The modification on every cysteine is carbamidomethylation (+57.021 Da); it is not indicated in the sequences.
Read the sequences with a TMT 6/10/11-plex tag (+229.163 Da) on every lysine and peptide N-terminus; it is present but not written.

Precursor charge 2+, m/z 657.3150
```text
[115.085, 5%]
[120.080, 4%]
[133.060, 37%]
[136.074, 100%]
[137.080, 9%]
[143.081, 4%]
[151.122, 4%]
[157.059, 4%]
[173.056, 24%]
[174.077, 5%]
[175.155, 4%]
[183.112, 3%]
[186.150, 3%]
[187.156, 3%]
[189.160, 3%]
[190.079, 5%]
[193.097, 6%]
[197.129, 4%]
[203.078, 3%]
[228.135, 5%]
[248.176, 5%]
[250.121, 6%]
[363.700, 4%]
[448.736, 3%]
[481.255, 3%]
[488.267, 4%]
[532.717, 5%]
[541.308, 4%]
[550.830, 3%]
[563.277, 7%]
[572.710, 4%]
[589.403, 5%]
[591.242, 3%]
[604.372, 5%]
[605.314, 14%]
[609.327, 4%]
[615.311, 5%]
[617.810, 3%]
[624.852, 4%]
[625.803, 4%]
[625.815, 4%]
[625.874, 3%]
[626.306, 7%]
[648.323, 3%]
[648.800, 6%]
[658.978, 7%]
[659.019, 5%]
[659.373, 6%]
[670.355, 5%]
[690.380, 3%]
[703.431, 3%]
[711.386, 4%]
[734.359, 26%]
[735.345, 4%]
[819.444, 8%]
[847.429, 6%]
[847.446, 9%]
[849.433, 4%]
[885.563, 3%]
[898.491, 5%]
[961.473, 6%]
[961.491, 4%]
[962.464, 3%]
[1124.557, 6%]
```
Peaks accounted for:
mz,ion
133.060,y1
190.079,y2
605.314,b3
734.359,b4
847.446,b5
961.491,b6
1124.557,b7
173.056,y2-17
819.444,a5
648.323,parent-18^2
648.800,parent-17^2
228.135,internal IN
136.074,Y immonium
Top candidate: IM(ox)DEINYGN
Est. probability: 0.99
Modified residues: oxidation on M2 | Formula: C53[13C]4H89N12[15N]O20S | Calculated monoisotopic mass: 1312.6172 Da | Precursor mass error: -1.3 ppm | Explained intensity: 52% | Bonds covered: 6 of 8 | Protein: Methyltransferase (HaLaN_18207, A0A699ZQI4) | Location: 274-282 | Precursor neutral mass: 1312.615 Da | Termini: one end was not made by the enzyme | Order taken from the database: I1-D3

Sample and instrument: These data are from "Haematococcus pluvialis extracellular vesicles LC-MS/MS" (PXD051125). The study profiles the proteins of extracellular vesicles isolated from the culture medium of the microalga Haematococcus pluvialis at three growth stages (green vegetative motile, green nonmotile, red nonmotile cyst), grown under high light and sodium acetate stress. Two biological replicates per stage were TMT-labelled, pooled, and fractionated by HPLC before LC-MS/MS. Conditions of this sample: organism: Haematococcus pluvialis; material: extracellular vesicles from culture medium; treatment: high light (350 µmol/m2/s) and sodium acetate (45 mM) stress; extract: exosome protein extraction kit, tryptic peptides; method: TMT labelling, HPLC fractionation, LC-MS/MS. The protein sample was treated with trypsin for digestion.